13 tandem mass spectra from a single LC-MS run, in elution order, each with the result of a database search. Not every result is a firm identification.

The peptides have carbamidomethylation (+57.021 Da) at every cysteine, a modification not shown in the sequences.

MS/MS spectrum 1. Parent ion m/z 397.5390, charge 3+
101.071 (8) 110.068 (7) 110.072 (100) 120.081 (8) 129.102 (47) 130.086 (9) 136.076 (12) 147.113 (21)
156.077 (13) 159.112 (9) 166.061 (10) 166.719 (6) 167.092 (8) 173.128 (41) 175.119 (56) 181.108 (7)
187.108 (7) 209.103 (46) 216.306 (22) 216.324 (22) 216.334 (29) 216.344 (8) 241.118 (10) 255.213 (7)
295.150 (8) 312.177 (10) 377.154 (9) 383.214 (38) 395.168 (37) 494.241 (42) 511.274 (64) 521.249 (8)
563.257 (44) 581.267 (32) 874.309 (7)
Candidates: unknown

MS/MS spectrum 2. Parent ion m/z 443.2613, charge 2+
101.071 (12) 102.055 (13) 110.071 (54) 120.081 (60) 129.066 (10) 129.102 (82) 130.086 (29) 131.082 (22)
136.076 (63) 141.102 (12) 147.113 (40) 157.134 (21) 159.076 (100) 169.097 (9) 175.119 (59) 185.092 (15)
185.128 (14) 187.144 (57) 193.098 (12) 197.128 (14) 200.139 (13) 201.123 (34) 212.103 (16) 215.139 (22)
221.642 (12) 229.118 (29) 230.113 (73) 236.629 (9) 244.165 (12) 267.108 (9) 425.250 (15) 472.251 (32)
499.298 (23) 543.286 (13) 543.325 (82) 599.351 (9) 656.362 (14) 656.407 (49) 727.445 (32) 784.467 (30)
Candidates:
  TGAITPVAR [45%]
  TGALTPVAR [45%]
Peak identities, taking the likeliest candidate: {"b2+": 159.08, "y5+": 543.33, "b3+": 230.11, "y1+": 175.12, "y6+": 656.41, "y7+": 727.45, "y8+": 784.47, "a2+": 131.08, "b3-H2O+": 212.10, "y4-NH3+": 425.25, "y4++": 221.64}

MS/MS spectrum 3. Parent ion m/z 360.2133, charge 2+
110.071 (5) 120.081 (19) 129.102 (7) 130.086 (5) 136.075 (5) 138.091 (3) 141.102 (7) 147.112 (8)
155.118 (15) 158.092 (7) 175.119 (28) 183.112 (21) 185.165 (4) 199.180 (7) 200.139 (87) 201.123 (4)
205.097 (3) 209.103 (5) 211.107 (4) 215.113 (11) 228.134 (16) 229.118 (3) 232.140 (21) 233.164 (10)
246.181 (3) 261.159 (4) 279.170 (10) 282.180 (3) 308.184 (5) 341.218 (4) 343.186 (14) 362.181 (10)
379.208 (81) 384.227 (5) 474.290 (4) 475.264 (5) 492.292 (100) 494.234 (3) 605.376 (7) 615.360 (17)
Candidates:
  GGLLFGR [90%]
Bonds covered: 5 of 6
Residues whose order the peaks leave open: none
Peak identities: {"y4+": 492.29, "a3+": 200.14, "y3+": 379.21, "y1+": 175.12, "y2+": 232.14, "imm(F)": 120.08, "b3+": 228.13, "y2-NH3+": 215.11, "y3-NH3+": 362.18, "internal LF-CO": 233.16, "y1-NH3+": 158.09, "y5+": 605.38, "y4-NH3+": 475.26, "b4+": 341.22, "internal LF": 261.16, "internal FG": 205.10}

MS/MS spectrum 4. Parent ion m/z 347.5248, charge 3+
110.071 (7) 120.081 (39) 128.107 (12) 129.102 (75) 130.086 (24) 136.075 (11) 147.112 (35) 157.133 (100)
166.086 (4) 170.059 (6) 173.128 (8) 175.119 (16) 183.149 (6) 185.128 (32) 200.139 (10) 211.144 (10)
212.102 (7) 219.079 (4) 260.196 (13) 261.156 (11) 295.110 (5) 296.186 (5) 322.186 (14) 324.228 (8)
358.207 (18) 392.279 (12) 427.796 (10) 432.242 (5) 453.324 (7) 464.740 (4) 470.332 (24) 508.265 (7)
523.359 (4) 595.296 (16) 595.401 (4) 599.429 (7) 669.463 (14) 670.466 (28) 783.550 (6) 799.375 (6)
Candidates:
  IKFM[+15.9949]FPNK [80%]
Peak identities: {"y1-H2O+": 129.10, "imm(F)": 120.08, "y1+": 147.11, "y1-NH3+": 130.09, "y3+": 358.21, "y2+": 261.16, "y6+": 799.38}

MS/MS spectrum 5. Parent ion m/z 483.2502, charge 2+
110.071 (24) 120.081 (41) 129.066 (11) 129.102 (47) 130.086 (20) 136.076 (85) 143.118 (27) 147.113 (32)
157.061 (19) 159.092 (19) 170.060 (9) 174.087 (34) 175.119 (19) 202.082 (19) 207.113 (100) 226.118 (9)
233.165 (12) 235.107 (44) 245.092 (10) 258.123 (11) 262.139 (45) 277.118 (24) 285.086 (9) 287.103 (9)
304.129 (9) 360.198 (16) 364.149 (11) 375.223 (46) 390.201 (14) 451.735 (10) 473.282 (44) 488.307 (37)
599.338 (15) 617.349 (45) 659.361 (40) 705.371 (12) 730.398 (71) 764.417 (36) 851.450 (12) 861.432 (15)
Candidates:
  NSFEILDK [98%]
Bonds covered: 7 of 7
Residues whose order the peaks leave open: none
Peak identities: {"y1-H2O+": 129.10, "y3+": 375.22, "y2+": 262.14, "y5+": 617.35, "imm(F)": 120.08, "y4+": 488.31, "y6+": 764.42, "a2+": 174.09, "y1+": 147.11, "y1-NH3+": 130.09, "b2+": 202.08, "y5-H2O+": 599.34, "internal FEI": 390.20, "y7+": 851.45, "internal SFE": 364.15}

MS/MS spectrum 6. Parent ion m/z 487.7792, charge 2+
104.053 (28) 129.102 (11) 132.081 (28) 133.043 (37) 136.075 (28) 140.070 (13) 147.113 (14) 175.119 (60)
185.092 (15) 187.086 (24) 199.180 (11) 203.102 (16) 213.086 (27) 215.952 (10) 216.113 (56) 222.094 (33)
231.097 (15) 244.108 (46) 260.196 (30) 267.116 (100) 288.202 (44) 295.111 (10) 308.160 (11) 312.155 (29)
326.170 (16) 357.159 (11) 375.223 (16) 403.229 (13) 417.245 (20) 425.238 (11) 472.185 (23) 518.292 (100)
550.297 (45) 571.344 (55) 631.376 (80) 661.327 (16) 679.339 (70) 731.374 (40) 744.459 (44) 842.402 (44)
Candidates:
  ETLLTEIR [98%]
Bonds covered: 6 of 7
Residues whose order the peaks leave open: E1-T2
Peak identities: {"y4+": 518.29, "y5+": 631.38, "y1+": 175.12, "y6+": 744.46, "y2+": 288.20, "b2-H2O+": 213.09, "y3+": 417.25, "a2+": 203.10, "b3-H2O+": 326.17, "b2+": 231.10}

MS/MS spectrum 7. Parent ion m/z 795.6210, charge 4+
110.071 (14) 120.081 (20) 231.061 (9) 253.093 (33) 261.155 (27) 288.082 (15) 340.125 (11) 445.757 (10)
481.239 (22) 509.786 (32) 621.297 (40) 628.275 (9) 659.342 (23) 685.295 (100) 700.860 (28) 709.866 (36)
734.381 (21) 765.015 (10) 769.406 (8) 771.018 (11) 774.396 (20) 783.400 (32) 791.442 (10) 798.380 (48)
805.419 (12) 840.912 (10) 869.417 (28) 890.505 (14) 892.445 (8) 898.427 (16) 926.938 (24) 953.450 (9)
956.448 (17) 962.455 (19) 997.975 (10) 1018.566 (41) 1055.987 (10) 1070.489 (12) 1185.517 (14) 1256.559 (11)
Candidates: not identified

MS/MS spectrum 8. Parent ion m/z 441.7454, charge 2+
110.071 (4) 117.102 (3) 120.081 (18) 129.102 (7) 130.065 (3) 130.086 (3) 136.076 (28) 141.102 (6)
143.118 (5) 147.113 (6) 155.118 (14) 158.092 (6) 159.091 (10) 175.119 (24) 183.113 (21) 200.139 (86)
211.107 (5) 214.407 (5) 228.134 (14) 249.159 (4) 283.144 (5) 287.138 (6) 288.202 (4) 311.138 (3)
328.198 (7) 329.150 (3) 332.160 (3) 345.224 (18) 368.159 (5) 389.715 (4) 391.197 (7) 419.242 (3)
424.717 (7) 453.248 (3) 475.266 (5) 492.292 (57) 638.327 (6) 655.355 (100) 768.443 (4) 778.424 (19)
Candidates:
  NLYFGIR [95%]
Bonds covered: 6 of 6
Residues whose order the peaks leave open: none
Peak identities: {"y5+": 655.36, "a2+": 200.14, "y4+": 492.29, "imm(Y)": 136.08, "y1+": 175.12, "y3+": 345.22, "imm(F)": 120.08, "b2+": 228.13, "y3-NH3+": 328.20, "b3+": 391.20, "y5-NH3+": 638.33, "y1-NH3+": 158.09, "y4-NH3+": 475.27, "internal YFG": 368.16, "b2-NH3+": 211.11, "internal YF-CO": 283.14, "y2+": 288.20, "y6+": 768.44, "internal YF": 311.14}

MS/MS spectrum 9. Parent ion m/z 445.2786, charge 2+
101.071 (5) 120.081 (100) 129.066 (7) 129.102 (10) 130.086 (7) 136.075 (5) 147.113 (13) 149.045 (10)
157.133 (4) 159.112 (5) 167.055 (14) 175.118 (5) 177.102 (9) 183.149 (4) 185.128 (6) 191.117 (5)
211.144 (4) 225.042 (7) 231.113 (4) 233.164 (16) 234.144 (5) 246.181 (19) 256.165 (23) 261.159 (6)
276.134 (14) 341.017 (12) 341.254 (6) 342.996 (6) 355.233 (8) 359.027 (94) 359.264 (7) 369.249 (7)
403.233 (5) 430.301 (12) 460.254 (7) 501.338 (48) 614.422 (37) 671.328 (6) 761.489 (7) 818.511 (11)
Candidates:
  QFIAGIIK [90%]
Bonds covered: 5 of 7
Residues whose order the peaks leave open: G5-I7
Peak identities: {"imm(F)": 120.08, "y5+": 501.34, "y6+": 614.42, "internal FI-CO": 233.16, "b2+": 276.13, "y1+": 147.11, "y4+": 430.30, "y1-H2O+": 129.10, "internal IAGI": 355.23, "y1-NH3+": 130.09, "internal AG": 129.07, "y7+": 761.49, "b4+": 460.25, "internal FI": 261.16, "internal IA": 185.13, "a1+": 101.07, "internal IA-CO": 157.13}

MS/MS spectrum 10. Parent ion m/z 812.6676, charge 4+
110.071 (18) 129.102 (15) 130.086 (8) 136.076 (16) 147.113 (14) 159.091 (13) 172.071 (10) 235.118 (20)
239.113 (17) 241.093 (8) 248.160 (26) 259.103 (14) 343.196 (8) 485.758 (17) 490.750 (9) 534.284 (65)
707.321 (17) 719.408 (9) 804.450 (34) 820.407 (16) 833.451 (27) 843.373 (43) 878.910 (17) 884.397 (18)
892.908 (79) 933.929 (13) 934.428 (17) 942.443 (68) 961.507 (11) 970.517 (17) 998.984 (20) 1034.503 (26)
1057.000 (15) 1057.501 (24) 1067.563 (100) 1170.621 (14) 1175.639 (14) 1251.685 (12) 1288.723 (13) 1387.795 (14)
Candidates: not identified

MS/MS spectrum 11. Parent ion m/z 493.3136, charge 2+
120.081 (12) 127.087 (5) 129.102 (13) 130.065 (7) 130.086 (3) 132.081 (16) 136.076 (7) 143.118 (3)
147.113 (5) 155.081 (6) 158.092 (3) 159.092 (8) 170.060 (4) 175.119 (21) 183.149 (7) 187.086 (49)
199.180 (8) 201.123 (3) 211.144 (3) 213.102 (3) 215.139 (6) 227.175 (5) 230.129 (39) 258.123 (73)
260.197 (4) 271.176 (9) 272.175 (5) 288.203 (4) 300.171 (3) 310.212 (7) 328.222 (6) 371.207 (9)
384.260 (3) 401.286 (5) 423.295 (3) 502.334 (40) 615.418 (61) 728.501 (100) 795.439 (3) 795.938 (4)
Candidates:
  AWLITILR [95%]
Bonds covered: 6 of 7
Residues whose order the peaks leave open: A1-W2
Peak identities: {"y6+": 728.50, "b2+": 258.12, "y5+": 615.42, "y4+": 502.33, "a2+": 230.13, "y1+": 175.12, "y2-NH3+": 271.18, "b3+": 371.21, "internal LI-CO": 199.18, "imm(W)": 159.09, "internal LIT-H2O": 310.21, "internal LIT": 328.22, "internal IT": 215.14, "internal LI": 227.18, "internal WL-CO": 272.18, "y3+": 401.29, "y2+": 288.20, "internal WL": 300.17, "y3-NH3+": 384.26, "y1-NH3+": 158.09}

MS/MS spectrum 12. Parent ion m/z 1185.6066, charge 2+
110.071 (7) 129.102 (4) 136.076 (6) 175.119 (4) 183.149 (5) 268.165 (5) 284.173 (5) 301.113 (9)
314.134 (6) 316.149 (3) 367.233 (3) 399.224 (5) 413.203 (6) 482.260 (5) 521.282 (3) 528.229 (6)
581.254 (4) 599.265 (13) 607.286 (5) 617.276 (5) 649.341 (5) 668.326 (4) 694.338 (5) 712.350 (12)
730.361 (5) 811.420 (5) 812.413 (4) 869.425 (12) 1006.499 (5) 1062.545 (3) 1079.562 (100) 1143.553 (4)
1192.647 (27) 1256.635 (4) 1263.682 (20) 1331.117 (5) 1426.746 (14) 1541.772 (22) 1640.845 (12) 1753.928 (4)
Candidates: unassigned

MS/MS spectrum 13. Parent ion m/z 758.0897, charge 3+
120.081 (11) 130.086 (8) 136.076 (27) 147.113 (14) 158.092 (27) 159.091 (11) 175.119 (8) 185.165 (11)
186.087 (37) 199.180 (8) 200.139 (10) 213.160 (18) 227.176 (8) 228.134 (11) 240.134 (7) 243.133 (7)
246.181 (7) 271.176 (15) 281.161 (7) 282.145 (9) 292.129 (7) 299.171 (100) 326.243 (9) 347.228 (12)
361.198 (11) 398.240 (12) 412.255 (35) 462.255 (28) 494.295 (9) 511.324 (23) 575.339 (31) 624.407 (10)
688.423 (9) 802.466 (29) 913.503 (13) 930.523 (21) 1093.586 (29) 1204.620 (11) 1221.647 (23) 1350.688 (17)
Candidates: no peptide assigned

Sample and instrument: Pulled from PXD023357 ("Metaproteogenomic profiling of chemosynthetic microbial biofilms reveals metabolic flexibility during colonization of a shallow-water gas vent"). Digestion protease: trypsin.